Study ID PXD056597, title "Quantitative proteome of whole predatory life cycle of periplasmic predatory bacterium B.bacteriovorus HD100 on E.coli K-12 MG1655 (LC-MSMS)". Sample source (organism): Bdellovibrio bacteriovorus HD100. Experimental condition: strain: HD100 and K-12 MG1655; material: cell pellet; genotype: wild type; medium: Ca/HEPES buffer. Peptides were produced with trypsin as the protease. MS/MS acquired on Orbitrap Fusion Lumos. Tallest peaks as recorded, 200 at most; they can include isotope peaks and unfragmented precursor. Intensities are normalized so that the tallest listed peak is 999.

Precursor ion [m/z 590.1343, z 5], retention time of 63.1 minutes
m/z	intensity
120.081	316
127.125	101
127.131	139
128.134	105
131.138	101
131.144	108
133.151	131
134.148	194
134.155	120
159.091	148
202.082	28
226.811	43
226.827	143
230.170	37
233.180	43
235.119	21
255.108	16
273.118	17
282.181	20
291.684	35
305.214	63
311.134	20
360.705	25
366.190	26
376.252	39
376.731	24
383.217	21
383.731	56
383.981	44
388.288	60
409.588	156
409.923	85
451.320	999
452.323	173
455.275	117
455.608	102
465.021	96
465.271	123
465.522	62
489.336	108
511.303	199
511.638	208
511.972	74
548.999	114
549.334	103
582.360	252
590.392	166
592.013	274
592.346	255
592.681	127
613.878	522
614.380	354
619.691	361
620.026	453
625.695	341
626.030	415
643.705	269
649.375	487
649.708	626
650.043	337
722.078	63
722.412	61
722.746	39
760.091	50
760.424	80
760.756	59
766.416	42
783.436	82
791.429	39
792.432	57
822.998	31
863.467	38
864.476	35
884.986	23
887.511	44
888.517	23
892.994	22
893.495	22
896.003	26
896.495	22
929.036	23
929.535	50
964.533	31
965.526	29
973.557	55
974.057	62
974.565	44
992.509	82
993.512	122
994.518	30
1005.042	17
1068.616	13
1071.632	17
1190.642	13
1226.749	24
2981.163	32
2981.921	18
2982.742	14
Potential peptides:
1. (tmtpro)-RAFK(tmtpro)DHPAIETAFANSMK(tmtpro), 99%
Modified residues: a TMTpro tag on the N-terminus, a TMTpro tag on K4 and a TMTpro tag on K18 | Formula: C114[13C]21H215N29[15N]6O35S | Mass error: -0.5 ppm | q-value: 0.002 | From protein: Large ribosomal subunit protein uL10 (rplJ, Q6MJ05) | Precursor neutral mass: 2945.635 Da | Order taken from the database: R1-D5, P7-A8, F13-A14
Fragment annotation:
| m/z | ion |
|---|---|
| 451.320 | y1 |
| 649.708 | b12^3 M+1 |
| 613.878 | b5^2 |
| 649.375 | b12^3 |
| 626.030 | b11^3 M+1 |
| 614.380 | b5^2 M+1 |
| 625.695 | b11^3 |
| 650.043 | b12^3 M+2 |
| 120.081 | F immonium |
| 592.013 | b10^3 |
| 592.346 | b10^3 M+1 |
| 582.360 | y2 |
| 511.638 | b8^3 M+1 |
| 511.303 | b8^3 |
| 134.148 | reporter ion |
| 452.323 | y1 M+1 |
| 409.588 | b5^3 |
| 127.131 | reporter ion |
| 133.151 | reporter ion |
| 592.681 | b10^3 M+2 |
| 134.155 | reporter ion |
| 455.275 | b6^3 |
| 548.999 | b9^3 |
| 131.144 | reporter ion |
| 128.134 | reporter ion |
| 549.334 | b9^3 M+1 |
| 455.608 | b6^3 M+1 |
| 131.138 | reporter ion |
| 127.125 | reporter ion |
| 409.923 | b5^3 M+1 |
| 783.436 | y4 |
| 760.424 | b15^3 M+1 |
| 511.972 | b8^3 M+2 |
| 305.214 | tag ion |
| 722.078 | b14^3 |
| 974.057 | b12^2 M+1 |
| 722.412 | b14^3 M+1 |
| 760.756 | b15^3 M+2 |
| 792.432 | y12^2 |
| 973.557 | b12^2 |
| 760.091 | b15^3 |
| 887.511 | b10^2 |
| 974.565 | b12^2 M+2 |
| 722.746 | b14^3 M+2 |
| 291.684 | y2^2 |
| 822.998 | b9^2 |
| 202.082 | internal NS |
| 1226.749 | b5 |
| 929.036 | b11-H2O^2 |
| 235.119 | internal HP |
| 383.217 | y4-H2O^2 |
| 282.181 | internal PAI |
| 273.118 | internal ANS |
| 255.108 | internal ANS-H2O |